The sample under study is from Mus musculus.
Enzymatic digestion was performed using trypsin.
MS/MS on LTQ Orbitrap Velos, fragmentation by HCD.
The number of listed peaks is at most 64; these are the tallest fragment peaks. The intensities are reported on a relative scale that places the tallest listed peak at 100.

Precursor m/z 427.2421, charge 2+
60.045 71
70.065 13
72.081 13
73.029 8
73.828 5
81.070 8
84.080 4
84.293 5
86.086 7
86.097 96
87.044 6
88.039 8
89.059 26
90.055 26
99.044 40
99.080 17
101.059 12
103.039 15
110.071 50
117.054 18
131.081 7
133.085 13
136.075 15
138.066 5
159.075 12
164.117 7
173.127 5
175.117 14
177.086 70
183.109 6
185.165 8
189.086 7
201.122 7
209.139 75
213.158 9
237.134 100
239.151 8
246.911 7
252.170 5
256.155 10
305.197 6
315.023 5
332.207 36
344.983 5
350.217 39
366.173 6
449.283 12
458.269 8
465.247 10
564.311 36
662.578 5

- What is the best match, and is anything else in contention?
  1) HVIVDLSA: confident

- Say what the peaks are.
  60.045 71 imm S
70.065 13 ?
72.081 13 imm V
73.029 8 ?
73.828 5 ?
81.070 8 ?
84.080 4 ?
84.293 5 ?
86.086 7 ?
86.097 96 imm L/I
87.044 6 ?
88.039 8 imm D
89.059 26 ?
90.055 26 y1
99.044 40 ?
99.080 17 ?
101.059 12 ?
103.039 15 ?
110.071 50 imm H
117.054 18 ?
131.081 7 ?
133.085 13 ?
136.075 15 ?
138.066 5 ?
159.075 12 y2-H2O
164.117 7 ?
173.127 5 internal LS-CO
175.117 14 ?
177.086 70 y2
183.109 6 internal LS-H2O
185.165 8 internal VI-CO
189.086 7 ?
201.122 7 internal LS
209.139 75 a2
213.158 9 internal VI
237.134 100 b2
239.151 8 ?
246.911 7 ?
252.170 5 ?
256.155 10 ?
305.197 6 ?
315.023 5 ?
332.207 36 b3-H2O
344.983 5 ?
350.217 39 b3
366.173 6 ?
449.283 12 b4
458.269 8 ?
465.247 10 ?
564.311 36 b5
662.578 5 ?

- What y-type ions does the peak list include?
  y1 and y2.

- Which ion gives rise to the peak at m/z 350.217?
  Peak m/z 350.217 -> b3: the first 3 residues (HVI), charge 1+.

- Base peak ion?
  m/z 237.134 represents b2, namely the first 2 residues (HV), charge 1+.

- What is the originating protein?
  Leucine-rich glioma-inactivated protein 1 (Lgi1, Q9JIA1), residues 550 to 557.